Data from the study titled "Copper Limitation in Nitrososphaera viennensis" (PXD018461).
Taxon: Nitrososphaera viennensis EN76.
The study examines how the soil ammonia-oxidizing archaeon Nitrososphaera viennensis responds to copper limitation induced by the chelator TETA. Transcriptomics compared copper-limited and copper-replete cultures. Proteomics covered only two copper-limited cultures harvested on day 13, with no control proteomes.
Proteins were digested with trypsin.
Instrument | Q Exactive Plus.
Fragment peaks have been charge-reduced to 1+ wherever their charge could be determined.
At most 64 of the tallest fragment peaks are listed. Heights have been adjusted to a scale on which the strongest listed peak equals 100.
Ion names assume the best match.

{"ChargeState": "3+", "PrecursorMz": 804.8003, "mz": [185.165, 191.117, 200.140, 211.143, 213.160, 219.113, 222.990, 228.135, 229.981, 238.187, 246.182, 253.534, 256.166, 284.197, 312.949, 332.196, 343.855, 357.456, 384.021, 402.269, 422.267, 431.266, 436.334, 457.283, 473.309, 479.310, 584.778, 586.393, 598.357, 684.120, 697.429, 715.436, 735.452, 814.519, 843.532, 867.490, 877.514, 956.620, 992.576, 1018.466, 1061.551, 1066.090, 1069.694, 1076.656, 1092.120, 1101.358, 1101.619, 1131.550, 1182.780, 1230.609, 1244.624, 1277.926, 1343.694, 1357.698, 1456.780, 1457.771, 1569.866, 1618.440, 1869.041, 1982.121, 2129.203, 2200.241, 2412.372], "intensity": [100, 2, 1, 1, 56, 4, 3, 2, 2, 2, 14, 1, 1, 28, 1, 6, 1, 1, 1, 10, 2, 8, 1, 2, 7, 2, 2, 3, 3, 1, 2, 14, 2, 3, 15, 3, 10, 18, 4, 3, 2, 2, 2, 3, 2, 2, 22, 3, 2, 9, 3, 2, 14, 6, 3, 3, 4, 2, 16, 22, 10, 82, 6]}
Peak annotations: 246.182 = y2 +VK | 402.269 = y4 +GV | 473.309 = y5 +A | 586.393 = y6 +L | 715.436 = y7 +E | 843.532 = y8 +K | 422.267 = y8++ | 956.620 = y9 +L | 1069.694 = y10 +I | 1182.780 = y11 +L | 877.514 = y17++ | 1869.041 = y18 +D | 1982.121 = y19 +L | 2129.203 = y20 +F | 2200.241 = y21 +A | 213.160 = b2 +VI | 284.197 = b3 +A | 431.266 = b4 +F | 1230.609 = b12 | 1343.694 = b13 +L | 1456.780 = b14 +I | 1569.866 = b15 +L | 697.429 = y7-H2O | 1092.120 = y21-NH3++ | 185.165 = a2 | 2412.372 = prec | 191.117 = internal-AF-CO | 219.113 = internal-AF | 228.135 = internal-AGV | 256.166 = internal-GVV | 332.196 = internal-IAF | 1457.771 = b14 13C
Likeliest peptide: VIAFLDGDRAGDLILKELAGVVK (very strong, 99%)
Theoretical neutral mass: 2411.3788 Da | Precursor mass error: +0.1 ppm | Matched intensity: 85% | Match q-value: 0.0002 | Protein match: DNA primase DnaG (dnaG, A0A060HGP2) | Location: 195-217 | Neutral mass: 2411.379 Da | Stretches of unproven order: V1-I2, G7-D12, G20-V21, V22-K23